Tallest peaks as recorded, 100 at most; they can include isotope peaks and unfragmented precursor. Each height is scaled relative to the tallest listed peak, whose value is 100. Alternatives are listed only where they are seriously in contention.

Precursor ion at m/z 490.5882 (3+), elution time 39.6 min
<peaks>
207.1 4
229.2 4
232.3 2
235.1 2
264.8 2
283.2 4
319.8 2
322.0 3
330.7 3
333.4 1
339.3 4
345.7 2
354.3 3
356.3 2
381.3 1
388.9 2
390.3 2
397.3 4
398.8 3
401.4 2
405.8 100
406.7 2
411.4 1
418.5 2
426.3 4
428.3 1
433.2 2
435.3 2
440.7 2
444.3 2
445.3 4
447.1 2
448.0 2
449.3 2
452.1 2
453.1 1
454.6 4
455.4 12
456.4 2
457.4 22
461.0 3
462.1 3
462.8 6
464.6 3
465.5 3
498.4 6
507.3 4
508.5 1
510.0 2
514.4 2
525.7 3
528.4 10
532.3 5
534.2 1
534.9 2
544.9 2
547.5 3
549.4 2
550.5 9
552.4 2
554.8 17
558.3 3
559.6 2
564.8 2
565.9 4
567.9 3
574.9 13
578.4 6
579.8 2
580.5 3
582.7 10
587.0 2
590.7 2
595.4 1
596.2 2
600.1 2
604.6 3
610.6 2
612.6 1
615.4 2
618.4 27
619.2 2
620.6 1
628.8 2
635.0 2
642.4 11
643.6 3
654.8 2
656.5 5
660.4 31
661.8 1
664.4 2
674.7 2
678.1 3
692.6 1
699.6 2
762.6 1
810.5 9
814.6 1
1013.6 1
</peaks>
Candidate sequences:
1. SFSPLQPGQAPQGR	high, 99%
Modifications: none; Molecular formula: C64H100N20O20; Precursor error: +0.3 ppm; Observed mass: 1468.743 Da; Stretches of unproven order: S1-F2, P4-L5, P7-G8, P11-R14
Fragment ions: 229.2 is y4++, 405.8 is y8++, 457.4 is y4, 507.3 is b10++, 528.4 is y5, 532.3 is b5, 574.9 is y11++, 618.4 is y12++, 642.4 is b6-H2O, 656.5 is y6, 660.4 is b6, 810.5 is y8

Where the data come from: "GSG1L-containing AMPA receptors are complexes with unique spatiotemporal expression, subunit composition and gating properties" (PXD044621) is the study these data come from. Sample organism: Rattus norvegicus. The sample: material: brain membranes; extract: affinity purified protein complexes, in-gel tryptic digest. Enzyme: trypsin. Run on LTQ Orbitrap Elite. Low-resolution MS/MS; allow 0.5 m/z on fragment masses.